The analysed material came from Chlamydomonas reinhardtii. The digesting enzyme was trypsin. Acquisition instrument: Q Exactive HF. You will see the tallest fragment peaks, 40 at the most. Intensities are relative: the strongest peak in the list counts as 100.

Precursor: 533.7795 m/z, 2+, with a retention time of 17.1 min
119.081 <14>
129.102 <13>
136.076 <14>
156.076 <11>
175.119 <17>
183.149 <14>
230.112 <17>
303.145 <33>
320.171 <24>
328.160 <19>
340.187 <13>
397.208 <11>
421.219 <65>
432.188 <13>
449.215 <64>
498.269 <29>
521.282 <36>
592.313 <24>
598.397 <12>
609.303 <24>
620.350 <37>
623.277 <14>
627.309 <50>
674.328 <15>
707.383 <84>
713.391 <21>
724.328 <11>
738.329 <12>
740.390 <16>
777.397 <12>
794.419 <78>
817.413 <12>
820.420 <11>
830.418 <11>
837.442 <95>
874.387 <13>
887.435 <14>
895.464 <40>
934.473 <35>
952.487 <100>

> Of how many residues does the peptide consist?
Length: 10 residues.

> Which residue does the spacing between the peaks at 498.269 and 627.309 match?
Gap of 129.040 observed, consistent with residue mass 129.043 for glutamate (E).

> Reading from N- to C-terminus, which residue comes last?
The residue is histidine (H).

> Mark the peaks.
  156.076 y1+
  328.160 y3+
  498.269 y5+
  627.309 y6+
  740.390 y7+
  837.442 y8+
  230.112 b2+
  609.303 y6-H2O+
  340.187 internal PIE
  397.208 internal PIEG

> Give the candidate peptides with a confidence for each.
TQPIEGLTAH
Probability: 99%

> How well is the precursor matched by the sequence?
Referenced to the computed m/z of 533.7800, the error is -1.0 ppm.

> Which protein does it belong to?
Chlorophyll a-b binding protein, chloroplastic (Q8S567), residues 181 to 190; it is shared, with other genes numbering 1.

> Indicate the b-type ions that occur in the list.
b2.

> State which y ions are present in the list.
y1, y3, y5, y6, y7 and y8.